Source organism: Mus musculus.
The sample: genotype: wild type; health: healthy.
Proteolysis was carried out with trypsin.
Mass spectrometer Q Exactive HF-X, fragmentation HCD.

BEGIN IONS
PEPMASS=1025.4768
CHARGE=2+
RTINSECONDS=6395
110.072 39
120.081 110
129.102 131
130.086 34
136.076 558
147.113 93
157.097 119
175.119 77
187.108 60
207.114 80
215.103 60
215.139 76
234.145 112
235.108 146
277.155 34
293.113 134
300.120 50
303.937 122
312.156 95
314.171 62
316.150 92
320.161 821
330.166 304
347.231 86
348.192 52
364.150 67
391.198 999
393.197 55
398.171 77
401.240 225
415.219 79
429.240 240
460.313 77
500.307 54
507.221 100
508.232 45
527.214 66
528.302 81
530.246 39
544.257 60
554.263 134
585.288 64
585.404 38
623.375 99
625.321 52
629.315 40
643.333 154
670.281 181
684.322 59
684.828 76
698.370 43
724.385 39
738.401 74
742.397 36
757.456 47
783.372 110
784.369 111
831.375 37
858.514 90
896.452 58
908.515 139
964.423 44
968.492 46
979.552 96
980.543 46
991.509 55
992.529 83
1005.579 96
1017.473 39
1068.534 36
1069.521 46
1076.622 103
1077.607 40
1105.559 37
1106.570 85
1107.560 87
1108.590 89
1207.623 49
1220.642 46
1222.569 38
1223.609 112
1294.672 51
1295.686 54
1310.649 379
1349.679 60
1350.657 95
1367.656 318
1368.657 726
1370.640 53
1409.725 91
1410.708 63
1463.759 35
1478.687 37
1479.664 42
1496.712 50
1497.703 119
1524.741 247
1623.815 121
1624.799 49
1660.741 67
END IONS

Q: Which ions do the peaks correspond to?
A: 147.113 y1+, 507.221 y4+, 670.281 y5+, 783.372 y6+, 896.452 y7+, 1068.534 y9+, 1367.656 y12+, 684.322 y12++, 1496.712 y13+, 157.097 b1+, 320.161 b2+, 391.198 b3+, 554.263 b4+, 130.086 y1-NH3+, 1478.687 y13-H2O+, 1479.664 y13-NH3+, 129.102 a1+, 300.120 int. PSD, 364.150 int. AYE, 398.171 int. YAY, 527.214 int. YAYE, 585.288 int. PSDTAL, 136.076 immonium Y, 684.828 y12++ iso1, 784.369 y6+ iso1

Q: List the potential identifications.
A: (carb)-LYAYEPSDTALLYDNMK
Confidence: 90%